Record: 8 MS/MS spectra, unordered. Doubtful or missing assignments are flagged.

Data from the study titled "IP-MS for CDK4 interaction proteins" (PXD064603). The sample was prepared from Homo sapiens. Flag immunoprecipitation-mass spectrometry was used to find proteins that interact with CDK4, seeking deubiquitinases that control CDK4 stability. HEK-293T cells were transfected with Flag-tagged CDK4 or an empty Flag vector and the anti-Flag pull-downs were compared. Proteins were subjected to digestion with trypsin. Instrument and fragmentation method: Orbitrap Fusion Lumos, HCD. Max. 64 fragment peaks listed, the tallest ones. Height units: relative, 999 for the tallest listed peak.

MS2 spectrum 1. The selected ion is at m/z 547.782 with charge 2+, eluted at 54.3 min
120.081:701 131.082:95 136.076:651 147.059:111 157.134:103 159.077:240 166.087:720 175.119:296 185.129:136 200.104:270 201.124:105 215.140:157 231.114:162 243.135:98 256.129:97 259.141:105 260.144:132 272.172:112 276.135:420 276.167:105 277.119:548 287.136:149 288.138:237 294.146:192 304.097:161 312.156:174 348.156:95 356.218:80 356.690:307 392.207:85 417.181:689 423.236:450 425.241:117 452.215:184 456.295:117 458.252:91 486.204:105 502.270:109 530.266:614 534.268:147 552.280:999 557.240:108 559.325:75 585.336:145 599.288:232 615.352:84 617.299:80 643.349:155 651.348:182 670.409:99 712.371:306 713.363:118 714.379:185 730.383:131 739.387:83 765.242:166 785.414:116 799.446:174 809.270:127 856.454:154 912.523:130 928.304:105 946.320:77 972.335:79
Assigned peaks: y1 +F 166.09; y2 +Q 294.15; y4 +SA 452.22; b2 +LC(pam) 288.14; b3 +E 417.18; b4 +L 530.27; b5 +L 643.35; b6 +S 730.38; y2-H2O 276.14; y2-NH3 277.12; y3-NH3 348.16; b6-H2O 712.37; a2 260.14; a4 502.27; a5 615.35; internal SAQ 287.14; internal ELL 356.22; F immonium 120.08
Proposed sequence: LC(pam)ELLSAQF
Conf.: favoured

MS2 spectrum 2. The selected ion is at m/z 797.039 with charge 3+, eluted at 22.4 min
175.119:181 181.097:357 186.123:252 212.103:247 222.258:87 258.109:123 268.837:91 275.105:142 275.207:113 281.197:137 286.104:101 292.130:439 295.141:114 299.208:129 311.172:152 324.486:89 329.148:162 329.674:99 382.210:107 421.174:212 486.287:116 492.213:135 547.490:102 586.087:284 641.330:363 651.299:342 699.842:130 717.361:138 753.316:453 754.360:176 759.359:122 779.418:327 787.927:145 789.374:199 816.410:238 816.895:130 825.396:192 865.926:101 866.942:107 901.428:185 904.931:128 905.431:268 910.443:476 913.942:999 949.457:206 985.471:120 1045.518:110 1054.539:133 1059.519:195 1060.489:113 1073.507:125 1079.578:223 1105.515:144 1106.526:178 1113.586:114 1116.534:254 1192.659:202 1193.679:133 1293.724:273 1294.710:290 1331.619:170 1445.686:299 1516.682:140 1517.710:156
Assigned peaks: y7 754.36; y8 +A 825.40; y10 +PH 1059.52; y11 +G 1116.53; y13 +NT 1331.62; y14 +N 1445.69; y18^2 913.94; y19^2 +A 949.46; b2 +YQ 292.13; b3 +E 421.17; b4 +A 492.21; y18-H2O^2 904.93; y18-NH3^2 905.43; b2-NH3 275.11; internal PNV 311.17; internal QEA 329.15; internal APNV 382.21
Proposed sequence: YQEAAPNVANNTGPHAASC(pam)FGAK
Conf.: favoured

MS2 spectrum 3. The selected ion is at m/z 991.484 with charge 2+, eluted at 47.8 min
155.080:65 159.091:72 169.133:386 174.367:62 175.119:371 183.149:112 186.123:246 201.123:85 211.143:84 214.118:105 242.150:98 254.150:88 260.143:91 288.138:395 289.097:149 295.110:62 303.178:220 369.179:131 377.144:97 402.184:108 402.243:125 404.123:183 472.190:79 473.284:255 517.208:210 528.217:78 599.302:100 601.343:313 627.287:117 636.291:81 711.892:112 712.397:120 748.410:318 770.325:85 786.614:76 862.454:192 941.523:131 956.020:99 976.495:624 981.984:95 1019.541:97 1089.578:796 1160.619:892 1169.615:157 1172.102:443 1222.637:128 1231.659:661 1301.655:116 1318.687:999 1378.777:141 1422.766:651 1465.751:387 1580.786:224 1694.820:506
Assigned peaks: y1 +R 175.12; y2 +Q 303.18; y3 +V 402.24; y4 +A 473.28; y5 +Q 601.34; y6 +F 748.41; y7 +N 862.45; y8 +N 976.50; y9 +L 1089.58; y10 +A 1160.62; y11 +A 1231.66; y12 +S 1318.69; y13 +F 1465.75; y14 +D 1580.79; y15 +N 1694.82; b2 +(carb)-LM 288.14; b3 +N 402.18; b4 +D 517.21; y12-NH3 1301.66; a2 260.14; internal NDF 377.14
Proposed sequence: (carb)-LMNDFSAALNNFQAVQR
Conf.: uncertain

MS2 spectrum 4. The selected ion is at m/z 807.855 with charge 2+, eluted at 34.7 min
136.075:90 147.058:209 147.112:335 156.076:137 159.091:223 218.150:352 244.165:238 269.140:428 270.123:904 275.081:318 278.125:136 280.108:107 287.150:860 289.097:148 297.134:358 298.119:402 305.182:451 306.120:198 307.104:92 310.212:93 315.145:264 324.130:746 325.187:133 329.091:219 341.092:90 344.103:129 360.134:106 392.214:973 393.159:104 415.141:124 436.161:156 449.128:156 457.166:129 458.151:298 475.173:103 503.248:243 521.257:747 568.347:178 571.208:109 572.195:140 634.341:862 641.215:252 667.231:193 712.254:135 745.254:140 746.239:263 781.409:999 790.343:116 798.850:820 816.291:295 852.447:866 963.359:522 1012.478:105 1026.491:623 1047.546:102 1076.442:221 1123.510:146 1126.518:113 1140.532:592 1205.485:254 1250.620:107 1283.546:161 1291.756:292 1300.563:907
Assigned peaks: y1 +K 147.11; y2 +A 218.15; y3 +S 305.18; y4 +S 392.21; y5 +E 521.26; y6 +L 634.34; y7 +F 781.41; y8 +A 852.45; y9 +C(pam) 1026.49; y10 +N 1140.53; y11 +C(cam) 1300.56; b2 +QW 315.15; b3 +C(cam) 475.17; y5-H2O 503.25; y10-NH3 1123.51; y11-NH3 1283.55; b2-H2O 297.13; b2-NH3 298.12; b3-H2O 457.17; b3-NH3 458.15; b4-H2O 571.21; b4-NH3 572.20; b5-H2O 745.25; b5-NH3 746.24; b6-H2O 816.29; b7-H2O 963.36; b8-H2O 1076.44; b9-H2O 1205.49; a2 287.15; parent-H2O^2 798.85; internal C(cam)N 275.08; internal NC(pam) 289.10; internal NC(pam)A 360.13; internal C(pam)AF 393.16; internal C(cam)NC(pam) 449.13; W immonium 159.09
Proposed sequence: QWC(cam)NC(pam)AFLESSAK
Conf.: probable

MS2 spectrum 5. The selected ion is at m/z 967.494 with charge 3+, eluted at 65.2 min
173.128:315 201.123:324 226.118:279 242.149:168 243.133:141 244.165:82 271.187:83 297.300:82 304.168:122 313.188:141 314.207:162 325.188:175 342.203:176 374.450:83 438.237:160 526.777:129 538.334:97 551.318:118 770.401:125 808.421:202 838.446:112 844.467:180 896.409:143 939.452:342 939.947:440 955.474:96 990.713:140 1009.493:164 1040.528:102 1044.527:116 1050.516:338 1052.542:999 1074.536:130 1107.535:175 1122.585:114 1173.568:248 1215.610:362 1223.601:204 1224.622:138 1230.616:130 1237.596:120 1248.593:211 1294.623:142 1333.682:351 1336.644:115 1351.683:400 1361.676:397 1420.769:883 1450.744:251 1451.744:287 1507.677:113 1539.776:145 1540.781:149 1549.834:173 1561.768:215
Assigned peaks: y3 +YQK 438.24; y4 +L 551.32; y7 +AAD 808.42; y8 +F 955.47; y9 +P 1052.54; y9^2 526.78; y10 +Y 1215.61; y13 +PQV 1539.78; y13^2 770.40; y18^2 1050.52; y19^2 +N 1107.54; b2 +TV 201.12; b3 +L 314.21; b11 1248.59; b12 +L 1361.68; a2 173.13; a12 1333.68; internal AQL 313.19; internal PQV 325.19; internal VLE 342.20; y13 M+1 1540.78
Proposed sequence: TVLELMNPEAQLPQVYPFAADLYQK and a sodium ion in place of a proton (+21.982 Da), position not fixed by the fragments
Conf.: probable

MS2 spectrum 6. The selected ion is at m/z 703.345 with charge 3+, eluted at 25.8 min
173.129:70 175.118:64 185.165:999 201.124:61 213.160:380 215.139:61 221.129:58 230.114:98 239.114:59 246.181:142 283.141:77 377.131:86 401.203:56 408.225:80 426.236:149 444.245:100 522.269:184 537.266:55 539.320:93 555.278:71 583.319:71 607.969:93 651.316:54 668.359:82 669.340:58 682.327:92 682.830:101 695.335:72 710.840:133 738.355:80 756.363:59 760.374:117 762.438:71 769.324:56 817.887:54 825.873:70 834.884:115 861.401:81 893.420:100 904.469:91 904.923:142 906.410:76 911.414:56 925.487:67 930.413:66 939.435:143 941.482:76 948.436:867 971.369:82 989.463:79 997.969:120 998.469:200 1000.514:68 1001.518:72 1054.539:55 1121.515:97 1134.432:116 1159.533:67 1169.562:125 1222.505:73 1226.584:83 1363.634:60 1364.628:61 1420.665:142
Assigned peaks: y2 +VK 246.18; y7 762.44; y8 +Y 925.49; y9 +E 1054.54; y10 +D 1169.56; y11 +H(cam) 1363.63; y11^2 682.33; y12 +G 1420.67; y12^2 710.84; y13^2 +V 760.37; y14^2 +D 817.89; y15^2 +S 861.40; y16^2 +S 904.92; y17^2 +S 948.44; y18^2 +V 997.97; b2 +IV 213.16; y4-NH3^2 215.14; y18-NH3^2 989.46; a2 185.17; internal SL-CO 173.13; internal SL 201.12; internal TQ 230.11; internal SSSD 377.13; y11^2 M+1 682.83; y18^2 M+1 998.47; y11 M+1 1364.63
Proposed sequence: IVSSSDVGH(cam)DEYSTQSLVK
Conf.: uncertain
Runners-up: IVSSSDVGHD(cam)EYSTQSLVK (outside chance)

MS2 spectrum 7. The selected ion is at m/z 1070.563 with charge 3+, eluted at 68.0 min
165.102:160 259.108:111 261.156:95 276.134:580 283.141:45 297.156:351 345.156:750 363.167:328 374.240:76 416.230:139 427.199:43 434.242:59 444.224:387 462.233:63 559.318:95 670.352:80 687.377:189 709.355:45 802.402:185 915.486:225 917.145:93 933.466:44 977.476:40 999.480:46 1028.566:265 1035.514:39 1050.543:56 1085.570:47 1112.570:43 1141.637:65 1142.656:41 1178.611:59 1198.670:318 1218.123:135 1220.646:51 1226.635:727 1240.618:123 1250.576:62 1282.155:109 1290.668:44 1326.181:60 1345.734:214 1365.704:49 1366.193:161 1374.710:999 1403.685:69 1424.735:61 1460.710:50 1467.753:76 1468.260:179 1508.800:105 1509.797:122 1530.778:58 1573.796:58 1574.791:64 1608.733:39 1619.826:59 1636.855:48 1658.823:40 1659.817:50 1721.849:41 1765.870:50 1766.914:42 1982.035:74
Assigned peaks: no ion series assigned
Proposed sequence: not identified

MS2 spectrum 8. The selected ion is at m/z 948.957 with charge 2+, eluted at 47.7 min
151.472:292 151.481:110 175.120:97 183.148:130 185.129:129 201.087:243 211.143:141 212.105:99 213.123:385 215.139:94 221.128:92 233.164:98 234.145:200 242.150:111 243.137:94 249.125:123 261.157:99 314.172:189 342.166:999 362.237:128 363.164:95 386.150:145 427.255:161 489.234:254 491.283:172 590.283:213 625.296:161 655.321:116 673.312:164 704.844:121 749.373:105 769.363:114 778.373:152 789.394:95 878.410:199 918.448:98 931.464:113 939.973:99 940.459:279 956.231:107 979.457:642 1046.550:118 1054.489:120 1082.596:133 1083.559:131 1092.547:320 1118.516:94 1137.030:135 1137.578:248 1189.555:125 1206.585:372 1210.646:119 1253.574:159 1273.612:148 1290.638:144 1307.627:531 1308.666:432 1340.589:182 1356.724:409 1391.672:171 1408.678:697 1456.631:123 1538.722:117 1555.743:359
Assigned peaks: y2 +SK 234.15; y3 +K 362.24; y4 +E 491.28; y6 +EE 749.37; y7 +E 878.41; y8 +T 979.46; y9 +L 1092.55; y10 +N 1206.59; y11 +T 1307.63; y12 +T 1408.68; y12^2 704.84; y13 +F 1555.74; y13^2 778.37; b2 +(fo)-IA 213.12; b3 +E 342.17; b4 +F 489.23; b5 +T 590.28; b8 +TNL 918.45; y10-NH3 1189.56; y13-NH3 1538.72; y13-H2O^2 769.36; b6-H2O 673.31; a2 185.13; a3 314.17; internal AE 201.09; internal LT 215.14; internal FT-CO 221.13; internal FT 249.13
Proposed sequence: (fo)-IAEFTTNLTEEEEKSK
Conf.: probable